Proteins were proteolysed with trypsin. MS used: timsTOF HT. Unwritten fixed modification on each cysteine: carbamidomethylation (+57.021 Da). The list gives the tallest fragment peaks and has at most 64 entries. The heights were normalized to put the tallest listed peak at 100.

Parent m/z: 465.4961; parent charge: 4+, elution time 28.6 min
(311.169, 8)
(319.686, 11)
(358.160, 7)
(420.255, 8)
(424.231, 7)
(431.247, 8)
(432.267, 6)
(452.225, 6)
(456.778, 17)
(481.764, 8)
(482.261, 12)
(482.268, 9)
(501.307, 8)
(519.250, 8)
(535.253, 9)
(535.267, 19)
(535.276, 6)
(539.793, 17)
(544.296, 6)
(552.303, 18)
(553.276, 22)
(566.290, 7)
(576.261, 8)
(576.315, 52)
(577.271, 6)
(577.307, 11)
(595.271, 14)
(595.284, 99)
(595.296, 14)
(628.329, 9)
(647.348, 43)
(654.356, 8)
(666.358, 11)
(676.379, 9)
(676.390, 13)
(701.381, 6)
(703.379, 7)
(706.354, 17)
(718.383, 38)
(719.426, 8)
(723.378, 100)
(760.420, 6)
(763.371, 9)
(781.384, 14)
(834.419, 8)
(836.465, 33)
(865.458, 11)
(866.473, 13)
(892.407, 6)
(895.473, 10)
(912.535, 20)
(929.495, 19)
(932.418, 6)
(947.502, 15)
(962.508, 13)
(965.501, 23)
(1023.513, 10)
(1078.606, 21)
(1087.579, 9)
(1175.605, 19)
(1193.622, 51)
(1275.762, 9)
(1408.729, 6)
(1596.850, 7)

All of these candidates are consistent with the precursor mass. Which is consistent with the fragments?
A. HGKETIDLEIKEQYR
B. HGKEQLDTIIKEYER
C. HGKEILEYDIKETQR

A, peptide HGKETIDLEIKEQYR.

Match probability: 99%
Peaks accounted for:
358.160,internal DLE
424.231,a4
452.225,b4
535.267,b5-H2O
539.793,y8 2+
553.276,b5
577.271,y4-H2O
595.284,y4
666.358,b6
706.354,y5-NH3
723.378,y5
763.371,b7-H2O
781.384,b7
834.419,b14-NH3 2+
836.465,y6
947.502,y7-H2O
965.501,y7
1023.513,b9
1175.605,y9-H2O
1193.622,y9